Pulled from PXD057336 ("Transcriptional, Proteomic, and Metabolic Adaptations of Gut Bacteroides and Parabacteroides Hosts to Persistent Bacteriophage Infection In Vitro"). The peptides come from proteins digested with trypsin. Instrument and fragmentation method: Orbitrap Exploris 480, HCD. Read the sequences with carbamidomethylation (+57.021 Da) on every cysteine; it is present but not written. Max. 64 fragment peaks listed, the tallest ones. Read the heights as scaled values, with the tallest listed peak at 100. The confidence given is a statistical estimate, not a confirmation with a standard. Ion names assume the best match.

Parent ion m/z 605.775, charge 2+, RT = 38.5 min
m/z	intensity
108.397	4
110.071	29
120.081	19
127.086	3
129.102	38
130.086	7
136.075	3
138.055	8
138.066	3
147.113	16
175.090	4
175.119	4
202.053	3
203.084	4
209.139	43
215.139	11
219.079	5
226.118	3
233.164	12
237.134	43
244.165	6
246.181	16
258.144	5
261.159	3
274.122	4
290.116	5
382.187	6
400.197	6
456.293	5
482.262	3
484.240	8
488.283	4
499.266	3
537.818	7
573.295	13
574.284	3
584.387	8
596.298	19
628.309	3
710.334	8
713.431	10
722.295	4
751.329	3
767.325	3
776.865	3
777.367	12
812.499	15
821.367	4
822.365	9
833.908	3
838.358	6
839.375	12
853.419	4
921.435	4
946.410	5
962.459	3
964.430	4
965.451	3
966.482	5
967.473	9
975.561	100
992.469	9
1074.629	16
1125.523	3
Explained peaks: 147.113 y1 +K, 751.329 y6, 822.365 y7 +A, 921.435 y8 +V, 992.469 y9 +A, 219.079 b2 +AM[Oxidation], 290.116 b3 +A, 129.102 y1-H2O, 130.086 y1-NH3, 226.118 b3-CH4SO
Sequence: AM[Oxidation]AVASEQEMK
ID confidence: high, 90%
Could also be: none
Mods: oxidation on M2
Molecular formula: C48H83N13O19S2
Explained intensity: 15%
Observed mass: 1209.535 Da
Order not fixed by the main ion series: A1-M2, S6-M10
Likely interfering peptide: HVYVEKPLAR (2+), giving 175.119 y1, 237.134 b2, 400.197 b3, 456.293 y4, 499.266 b4, 584.387 y5, 628.309 b5, 713.431 y6, 812.499 y7, 975.561 y8, 1074.629 y9